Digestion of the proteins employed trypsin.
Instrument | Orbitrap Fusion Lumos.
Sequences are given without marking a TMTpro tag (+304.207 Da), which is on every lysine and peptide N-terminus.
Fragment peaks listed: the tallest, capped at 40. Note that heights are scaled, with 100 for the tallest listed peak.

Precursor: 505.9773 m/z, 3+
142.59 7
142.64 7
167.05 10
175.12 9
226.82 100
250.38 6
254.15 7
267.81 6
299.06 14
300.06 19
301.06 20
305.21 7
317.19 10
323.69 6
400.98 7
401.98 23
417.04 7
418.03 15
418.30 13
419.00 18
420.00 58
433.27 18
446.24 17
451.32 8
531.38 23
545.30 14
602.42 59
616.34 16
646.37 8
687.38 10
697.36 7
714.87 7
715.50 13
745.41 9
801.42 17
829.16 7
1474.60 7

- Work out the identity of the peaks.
  - y1, 175.12
- y3, 317.19
- y4, 446.24
- y5, 545.30
- y6, 616.34
- y7, 687.38
- y8, 801.42
- b1, 418.30
- b2, 531.38
- b3, 602.42
- b4, 715.50
- cleaved tag, 305.21

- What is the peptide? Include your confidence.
  LLALNAAVEAAR [85%]; alternatively ILALNAAVEAAR [15%]

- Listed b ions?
  b1, b2, b3 and b4.

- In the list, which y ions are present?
  y1, y3, y4, y5, y6, y7 and y8.